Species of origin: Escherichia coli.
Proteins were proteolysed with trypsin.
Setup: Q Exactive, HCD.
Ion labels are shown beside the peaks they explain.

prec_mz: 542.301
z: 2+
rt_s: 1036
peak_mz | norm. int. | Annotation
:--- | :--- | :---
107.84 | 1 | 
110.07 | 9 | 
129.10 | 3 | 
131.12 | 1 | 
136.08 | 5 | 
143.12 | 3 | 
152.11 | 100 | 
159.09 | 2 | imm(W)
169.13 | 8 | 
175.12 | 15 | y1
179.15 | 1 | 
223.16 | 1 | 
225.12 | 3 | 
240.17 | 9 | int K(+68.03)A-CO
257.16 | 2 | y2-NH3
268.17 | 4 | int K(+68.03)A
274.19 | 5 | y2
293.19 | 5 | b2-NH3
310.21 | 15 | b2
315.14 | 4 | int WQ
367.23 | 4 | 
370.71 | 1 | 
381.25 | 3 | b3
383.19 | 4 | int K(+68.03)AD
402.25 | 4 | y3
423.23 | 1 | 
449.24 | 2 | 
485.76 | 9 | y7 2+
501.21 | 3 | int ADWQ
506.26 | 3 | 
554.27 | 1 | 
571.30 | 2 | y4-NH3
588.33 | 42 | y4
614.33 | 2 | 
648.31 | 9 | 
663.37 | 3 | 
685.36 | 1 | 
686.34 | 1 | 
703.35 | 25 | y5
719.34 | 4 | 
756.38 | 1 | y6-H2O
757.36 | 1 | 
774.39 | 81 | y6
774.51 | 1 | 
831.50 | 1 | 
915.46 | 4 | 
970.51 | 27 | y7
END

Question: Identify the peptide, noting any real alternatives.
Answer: IK(+68.03)ADWQVR
Confidence in the match: 0.99
Close rivals: -